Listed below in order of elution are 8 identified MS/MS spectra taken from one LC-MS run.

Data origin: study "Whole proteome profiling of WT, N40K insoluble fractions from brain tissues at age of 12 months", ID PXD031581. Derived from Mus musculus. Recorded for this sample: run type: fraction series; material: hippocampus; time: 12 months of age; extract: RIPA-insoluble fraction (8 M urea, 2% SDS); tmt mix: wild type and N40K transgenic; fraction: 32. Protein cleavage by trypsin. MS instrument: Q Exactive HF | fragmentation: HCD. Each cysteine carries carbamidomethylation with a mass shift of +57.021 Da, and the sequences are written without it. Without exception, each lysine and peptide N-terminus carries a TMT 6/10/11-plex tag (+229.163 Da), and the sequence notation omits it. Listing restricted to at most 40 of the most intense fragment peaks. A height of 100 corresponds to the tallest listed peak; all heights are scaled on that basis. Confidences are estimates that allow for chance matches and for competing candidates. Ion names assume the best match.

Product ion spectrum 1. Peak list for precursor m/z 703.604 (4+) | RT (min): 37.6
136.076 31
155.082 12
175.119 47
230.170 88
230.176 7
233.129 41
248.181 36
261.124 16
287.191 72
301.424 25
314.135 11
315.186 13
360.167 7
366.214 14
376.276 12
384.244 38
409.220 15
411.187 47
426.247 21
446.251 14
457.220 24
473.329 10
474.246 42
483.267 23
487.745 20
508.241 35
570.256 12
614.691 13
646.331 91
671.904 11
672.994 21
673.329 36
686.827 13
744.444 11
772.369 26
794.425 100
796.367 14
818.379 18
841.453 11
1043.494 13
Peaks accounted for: 175.119 is y1, 426.247 is y4, 483.267 is y5, 646.331 is y6, 818.379 is y8, 487.745 is y9^2+, 772.369 is y14^2+, 672.994 is y18^3+, 287.191 is b1, 384.244 is b2, 794.425 is b6, 409.220 is y4-NH3, 155.082 is int(GP), 233.129 is int(PY-CO), 261.124 is int(PY), 314.135 is int(PTD), 411.187 is int(PPTD), 474.246 is int(PYGR), 508.241 is int(PPPTD), 570.256 is int(PPPYD), 136.076 is Imm-Y, 230.170 is cleaved tag, 673.329 is y18^3+ iso1
Sequences that fit: {"GPPPTDPYGRPPPYDRGDYGPPGR via the M+1 peak": 0.90}
Mods: only the fixed ones
Chemical formula: C124[13C]4H185N34[15N]O37
Intensity explained: 78%
Bonds covered: 10 of 23
Species: Mus musculus
Residues whose order the peaks leave open: P3-D6, P7-R10, P11-D15, G17-D18, P21-G23

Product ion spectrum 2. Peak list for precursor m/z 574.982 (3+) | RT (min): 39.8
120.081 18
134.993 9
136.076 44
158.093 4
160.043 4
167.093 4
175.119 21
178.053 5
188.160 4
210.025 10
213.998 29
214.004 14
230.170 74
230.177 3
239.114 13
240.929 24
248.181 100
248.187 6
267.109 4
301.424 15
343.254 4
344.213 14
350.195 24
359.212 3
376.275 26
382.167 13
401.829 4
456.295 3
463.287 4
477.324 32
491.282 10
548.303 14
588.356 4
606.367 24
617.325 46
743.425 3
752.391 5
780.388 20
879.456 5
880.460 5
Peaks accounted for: 376.275 is y1, 477.324 is y2, 606.367 is y3, 743.425 is y4, 344.213 is b1, 491.282 is b2, 548.303 is b3, 617.325 is b4, 780.388 is b5, 879.456 is b6, 588.356 is y3-H2O, 463.287 is a2, 752.391 is a5, 120.081 is Imm-F, 136.076 is Imm-Y, 230.170 is cleaved tag
Sequences that fit: {"NFGS[Dehydrated]YVTHETK": 0.90}
Mods: dehydration on S4
Chemical formula: C73[13C]8H121N17[15N]2O22
Intensity explained: 51%
Bonds covered: 10 of 10
Residues whose order the peaks leave open: none

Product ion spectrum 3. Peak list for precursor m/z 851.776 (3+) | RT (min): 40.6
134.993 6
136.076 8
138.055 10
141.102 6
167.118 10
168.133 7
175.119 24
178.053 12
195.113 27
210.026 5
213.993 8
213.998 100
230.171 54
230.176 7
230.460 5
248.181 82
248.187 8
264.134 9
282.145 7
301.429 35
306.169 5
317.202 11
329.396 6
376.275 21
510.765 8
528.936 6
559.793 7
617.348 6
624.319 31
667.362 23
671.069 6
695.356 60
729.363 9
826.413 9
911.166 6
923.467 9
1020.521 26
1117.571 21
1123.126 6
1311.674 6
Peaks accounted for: 175.119 is y1, 729.363 is y7, 826.413 is y8, 923.467 is y9, 1020.521 is y10, 510.765 is y10^2+, 1117.571 is y11, 1311.674 is y13, 317.202 is b1, 624.319 is b4, 695.356 is b5, 667.362 is a5, 264.134 is int(PPS-H2O), 282.145 is int(PPS), 136.076 is Imm-Y, 230.171 is cleaved tag
Sequences that fit: {"SSYGAPPSAPPPPPPPPPQGGSQR via the M+1 peak": 0.90}
Mods: only the fixed ones
Chemical formula: C112[13C]4H175N30[15N]O34
Intensity explained: 44%
Bonds covered: 10 of 23
Species: Mus musculus
Residues whose order the peaks leave open: S2-G4, P6-P11, P18-Q23

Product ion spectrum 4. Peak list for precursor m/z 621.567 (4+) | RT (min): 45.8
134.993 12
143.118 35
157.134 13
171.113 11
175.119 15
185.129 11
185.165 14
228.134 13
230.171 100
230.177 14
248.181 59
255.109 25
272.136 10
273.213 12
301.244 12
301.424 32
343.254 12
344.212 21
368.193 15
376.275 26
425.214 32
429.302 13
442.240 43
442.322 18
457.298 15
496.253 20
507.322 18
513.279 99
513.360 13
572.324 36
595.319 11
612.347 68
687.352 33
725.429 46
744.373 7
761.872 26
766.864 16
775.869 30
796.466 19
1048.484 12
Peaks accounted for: 175.119 is y1, 272.136 is y2, 442.240 is y4, 513.279 is y5, 612.347 is y6, 725.429 is y7, 796.466 is y8, 344.212 is b1, 457.298 is b2, 572.324 is b3, 687.352 is b4, 744.373 is b5, 775.869 is b12^2+, 255.109 is y2-NH3, 368.193 is y3-NH3, 425.214 is y4-NH3, 496.253 is y5-NH3, 595.319 is y6-NH3, 766.864 is b12-H2O^2+, 429.302 is a2, 143.118 is int(VA-CO), 157.134 is int(AL-CO), 171.113 is int(VA), 185.129 is int(AL), 228.134 is int(VAG), 230.171 is cleaved tag
Sequences that fit: {"NIDDGTSDRPYSHALVAGID[Dehydrated]R": 0.90}
Mods: dehydration on D20
Chemical formula: C103[13C]4H168N31[15N]O36
Intensity explained: 73%
Bonds covered: 13 of 20
Species: Mus musculus
Residues whose order the peaks leave open: T6-S12, G18-I19

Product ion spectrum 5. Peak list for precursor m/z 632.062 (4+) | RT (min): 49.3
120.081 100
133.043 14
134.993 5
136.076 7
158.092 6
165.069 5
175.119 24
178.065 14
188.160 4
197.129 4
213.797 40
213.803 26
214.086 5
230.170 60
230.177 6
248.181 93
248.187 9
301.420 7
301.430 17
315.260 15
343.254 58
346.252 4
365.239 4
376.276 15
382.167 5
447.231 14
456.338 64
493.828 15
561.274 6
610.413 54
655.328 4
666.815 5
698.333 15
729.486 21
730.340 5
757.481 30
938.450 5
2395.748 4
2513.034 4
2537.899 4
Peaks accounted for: 175.119 is y1, 447.231 is y5, 561.274 is y6, 698.333 is y7, 730.340 is y14^2+, 343.254 is b1, 456.338 is b2, 610.413 is b4, 757.481 is b5, 158.092 is y1-NH3, 938.450 is y9-NH3, 315.260 is a1, 729.486 is a5, 120.081 is Imm-F, 133.043 is Imm-C(cam), 230.170 is cleaved tag
Sequences that fit: {"IIPGFM[Oxidation]CQGGDFTRHNGTGGR via the M+2 peak": 0.90}
Mods: oxidation on M6
Chemical formula: C104[13C]4H168N33[15N]O32S2
Intensity explained: 62%
Bonds covered: 9 of 20
Species: Mus musculus
Residues whose order the peaks leave open: P3-G4, M6-C7, Q8-R14, G17-G20

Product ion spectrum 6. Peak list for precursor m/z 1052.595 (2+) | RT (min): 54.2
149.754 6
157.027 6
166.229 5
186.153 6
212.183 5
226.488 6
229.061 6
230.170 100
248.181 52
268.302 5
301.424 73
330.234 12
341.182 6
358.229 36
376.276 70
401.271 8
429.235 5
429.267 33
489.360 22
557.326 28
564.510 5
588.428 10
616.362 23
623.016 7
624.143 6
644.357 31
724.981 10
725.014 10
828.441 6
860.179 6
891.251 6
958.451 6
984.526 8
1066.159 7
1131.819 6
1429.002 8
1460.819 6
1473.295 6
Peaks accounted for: 376.276 is y1, 489.360 is y2, 588.428 is y3, 358.229 is b1, 429.267 is b2, 557.326 is b3, 644.357 is b4, 828.441 is b6, 984.526 is b8, 330.234 is a1, 401.271 is a2, 616.362 is a4, 341.182 is int(PSGV), 230.170 is cleaved tag
Sequences that fit: {"QAQSPSGVSSEVEVLK via the M+1 peak": 0.99}
Mods: only the fixed ones
Chemical formula: C85[13C]8H157N21[15N]2O31
Intensity explained: 60%
Bonds covered: 9 of 15
Residues whose order the peaks leave open: P5-S6, G7-V8, S9-E13

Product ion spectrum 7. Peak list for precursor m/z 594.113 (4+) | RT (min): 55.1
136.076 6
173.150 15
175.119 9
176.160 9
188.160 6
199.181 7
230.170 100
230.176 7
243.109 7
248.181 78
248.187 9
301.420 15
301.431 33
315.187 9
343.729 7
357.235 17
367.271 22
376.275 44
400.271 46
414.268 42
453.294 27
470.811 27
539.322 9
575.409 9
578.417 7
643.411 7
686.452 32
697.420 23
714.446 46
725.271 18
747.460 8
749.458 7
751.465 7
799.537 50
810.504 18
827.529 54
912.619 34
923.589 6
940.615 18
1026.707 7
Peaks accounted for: 376.275 is y1, 367.271 is y2^2+, 453.294 is y4^2+, 539.322 is y6^2+, 643.411 is b4, 714.446 is b5, 827.529 is b6, 414.268 is b6^2+, 940.615 is b7, 470.811 is b7^2+, 697.420 is b5-NH3, 810.504 is b6-NH3, 923.589 is b7-NH3, 686.452 is a5, 799.537 is a6, 912.619 is a7, 230.170 is cleaved tag
Sequences that fit: {"RGISALLLNQGN[Deamidated]GDKK via the M+1 peak": 0.85, "something else": 0.15}
Mods: deamidation on N12
Chemical formula: C95[13C]12H185N26[15N]3O30
Intensity explained: 62%
Bonds covered: 8 of 15
Residues whose order the peaks leave open: R1-S4, L8-Q10, G11-N12, G13-D14

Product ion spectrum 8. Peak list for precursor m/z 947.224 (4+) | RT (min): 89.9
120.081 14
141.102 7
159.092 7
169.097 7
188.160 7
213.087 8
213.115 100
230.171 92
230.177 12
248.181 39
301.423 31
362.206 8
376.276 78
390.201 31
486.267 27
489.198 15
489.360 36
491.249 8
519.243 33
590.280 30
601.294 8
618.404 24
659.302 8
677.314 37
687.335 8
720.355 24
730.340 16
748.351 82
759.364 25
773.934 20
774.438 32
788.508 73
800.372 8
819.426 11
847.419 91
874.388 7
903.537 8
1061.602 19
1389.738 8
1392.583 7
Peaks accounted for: 376.276 is y1, 489.360 is y2, 618.404 is y3, 788.508 is y5, 903.537 is y6, 1061.602 is y8, 390.201 is b1, 519.243 is b2, 590.280 is b3, 677.314 is b4, 748.351 is b5, 847.419 is b6, 659.302 is b4-H2O, 730.340 is b5-H2O, 362.206 is a1, 491.249 is a2, 720.355 is a5, 819.426 is a6, 141.102 is int(PA-CO), 169.097 is int(PA), 213.087 is int(PD), 486.267 is int(DTRI), 489.198 is int(PDFE), 120.081 is Imm-F, 159.092 is Imm-W, 230.171 is cleaved tag
Sequences that fit: {"CEASAVPAPDFEWYRDDTRINSAN[Deamidated]GLEIK via the M+2 peak": 0.90}
Mods: deamidation on N24
Chemical formula: C160[13C]8H257N41[15N]2O54S
Intensity explained: 72%
Bonds covered: 12 of 28
Species: Mus musculus
Residues whose order the peaks leave open: P7-N21, S22-A23, G25-L26